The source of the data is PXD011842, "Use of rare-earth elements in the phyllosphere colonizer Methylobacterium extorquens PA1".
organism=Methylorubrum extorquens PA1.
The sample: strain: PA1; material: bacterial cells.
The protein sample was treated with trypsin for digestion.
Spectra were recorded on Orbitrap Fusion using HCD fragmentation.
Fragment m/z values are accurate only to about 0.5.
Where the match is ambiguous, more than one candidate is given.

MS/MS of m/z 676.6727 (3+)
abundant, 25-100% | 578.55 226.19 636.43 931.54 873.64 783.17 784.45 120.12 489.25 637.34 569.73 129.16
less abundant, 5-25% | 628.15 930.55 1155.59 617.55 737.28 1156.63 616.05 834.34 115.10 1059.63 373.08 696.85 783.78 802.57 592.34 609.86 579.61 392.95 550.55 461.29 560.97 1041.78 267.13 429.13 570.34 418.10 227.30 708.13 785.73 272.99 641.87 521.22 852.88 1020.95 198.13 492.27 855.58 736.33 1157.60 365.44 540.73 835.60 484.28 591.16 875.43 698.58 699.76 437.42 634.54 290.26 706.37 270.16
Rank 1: TGKPMSLSAPQFFFAQDR [90%]
Modified residues: none
Molecular formula: C92H138N24O26S
Monoisotopic mass: 2026.9935 Da
Explained intensity: 39%
Bond coverage: 7 of 17
From protein: Peptide chain release factor 3 (prfC, A0A1S1P0P6)
Protein positions: 341-358
Organism: Methylorubrum extorquens
Measured neutral mass: 2026.996 Da
Stretches of unproven order: T1-S8, P10-Q11, A15-Q16, D17-R18
Peaks accounted for:
ion	m/z
immonium F	120.12
b3-NH3	270.16
y2	290.26
b9^2+	437.42
y4	489.25
y9^2+	578.55
y5	636.43
b13^2+	696.85
y6	783.17
b8-H2O	784.45
b8	802.57
b9-H2O	855.58
b9	873.64
y7	930.55
y9	1155.59
y9 iso1	1156.63